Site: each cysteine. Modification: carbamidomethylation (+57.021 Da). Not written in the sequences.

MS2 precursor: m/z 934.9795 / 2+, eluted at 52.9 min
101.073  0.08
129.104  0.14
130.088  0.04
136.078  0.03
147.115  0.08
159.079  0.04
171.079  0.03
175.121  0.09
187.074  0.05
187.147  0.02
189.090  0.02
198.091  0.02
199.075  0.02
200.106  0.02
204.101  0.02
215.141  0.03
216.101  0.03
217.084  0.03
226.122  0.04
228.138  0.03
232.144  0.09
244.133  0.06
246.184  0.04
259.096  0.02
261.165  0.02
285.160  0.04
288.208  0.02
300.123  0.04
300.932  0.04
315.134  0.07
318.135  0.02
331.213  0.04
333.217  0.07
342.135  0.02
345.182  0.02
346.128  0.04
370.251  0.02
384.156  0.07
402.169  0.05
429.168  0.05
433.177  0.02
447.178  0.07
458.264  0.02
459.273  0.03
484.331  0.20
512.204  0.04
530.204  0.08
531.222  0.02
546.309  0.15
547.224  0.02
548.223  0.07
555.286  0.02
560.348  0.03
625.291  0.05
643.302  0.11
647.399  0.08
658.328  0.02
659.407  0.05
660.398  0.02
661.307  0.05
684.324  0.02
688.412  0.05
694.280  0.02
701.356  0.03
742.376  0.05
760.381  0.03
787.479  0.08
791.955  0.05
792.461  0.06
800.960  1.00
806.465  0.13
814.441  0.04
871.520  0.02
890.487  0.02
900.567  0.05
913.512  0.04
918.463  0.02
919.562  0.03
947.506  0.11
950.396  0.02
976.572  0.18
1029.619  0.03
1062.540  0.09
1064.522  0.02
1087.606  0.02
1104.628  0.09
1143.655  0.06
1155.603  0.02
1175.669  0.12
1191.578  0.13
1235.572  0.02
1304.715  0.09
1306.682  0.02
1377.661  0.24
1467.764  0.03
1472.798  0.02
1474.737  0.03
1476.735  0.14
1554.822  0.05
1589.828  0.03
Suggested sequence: DAQSYEAQGLFISQVGR
Match probability: 90%
Lower-ranked matches: none in contention
Elemental formula: C81H125N23O28; Theoretical neutral mass: 1867.9064 Da; Bonds covered: 14 of 16; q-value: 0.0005; Measured neutral mass: 1867.944 Da; Order not shown by the fragments: D1-A2, F11-I12
Peak annotations:
mz,ion
175.121,y1
232.144,y2
331.213,y3
459.273,y4
546.309,y5
806.465,y7
919.562,y8
976.572,y9
1104.628,y10
1175.669,y11
1304.715,y12
1467.764,y13
1554.822,y14
187.074,b2
315.134,b3
402.169,b4
694.280,b6
950.396,b9
1087.606,y10-NH3
384.156,b4-H2O
547.224,b5-H2O
159.079,a2
285.160,int QVG
101.073,immonium Q
136.078,immonium Y

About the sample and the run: Digestion was done with trypsin. MS instrument: Q Exactive HF-X | fragmentation: HCD.